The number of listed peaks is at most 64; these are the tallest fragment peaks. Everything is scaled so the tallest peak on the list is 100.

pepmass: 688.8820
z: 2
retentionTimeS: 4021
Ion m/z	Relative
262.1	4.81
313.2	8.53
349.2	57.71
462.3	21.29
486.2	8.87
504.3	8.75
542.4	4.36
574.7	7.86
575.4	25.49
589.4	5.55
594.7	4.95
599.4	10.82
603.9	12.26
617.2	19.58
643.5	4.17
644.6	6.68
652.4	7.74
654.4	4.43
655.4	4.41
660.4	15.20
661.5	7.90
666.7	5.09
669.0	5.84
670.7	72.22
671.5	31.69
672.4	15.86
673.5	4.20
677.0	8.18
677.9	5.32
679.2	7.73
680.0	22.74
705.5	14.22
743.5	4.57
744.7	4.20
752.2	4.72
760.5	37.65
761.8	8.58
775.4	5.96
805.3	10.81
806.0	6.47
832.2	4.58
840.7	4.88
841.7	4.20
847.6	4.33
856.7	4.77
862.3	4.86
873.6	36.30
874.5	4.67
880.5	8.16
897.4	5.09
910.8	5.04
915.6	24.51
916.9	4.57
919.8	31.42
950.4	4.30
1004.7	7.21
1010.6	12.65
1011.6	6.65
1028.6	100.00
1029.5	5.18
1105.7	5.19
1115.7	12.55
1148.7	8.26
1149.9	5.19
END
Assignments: 262.1 -> y(2), 349.2 -> y(3), 462.3 -> y(4), 575.4 -> y(5), 760.5 -> y(7), 873.6 -> y(8), 1004.7 -> y(9), 1105.7 -> y(10), 603.9 -> y(11)^2, 504.3 -> b(5), 617.2 -> b(6), 915.6 -> b(9), 1028.6 -> b(10), 1115.7 -> b(11), 743.5 -> y(7)-NH3, 486.2 -> b(5)-H2O, 599.4 -> b(6)-H2O, 1010.6 -> b(10)-H2O, 589.4 -> a(6), 660.4 -> a(7), 680.0 -> precursor-H2O^2, 874.5 -> y(8) 13C, 1029.5 -> b(10) 13C
Candidate: AVTTMLANILSSR (high)
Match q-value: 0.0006 | Measured neutral mass: 1375.749 Da

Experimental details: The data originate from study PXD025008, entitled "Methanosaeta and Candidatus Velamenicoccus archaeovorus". Recorded for this sample: run type: fraction series; organism: Methanosaeta and Candidatus Velamenicoccus archaeovorus (enrichment culture); material: cells; medium: methanogenic medium with limonene as carbon source; fraction: gel slice 10. The enzyme used for digestion was trypsin. These are CID spectra acquired on LTQ Orbitrap Velos. Low-resolution MS/MS; allow 0.5 m/z on fragment masses.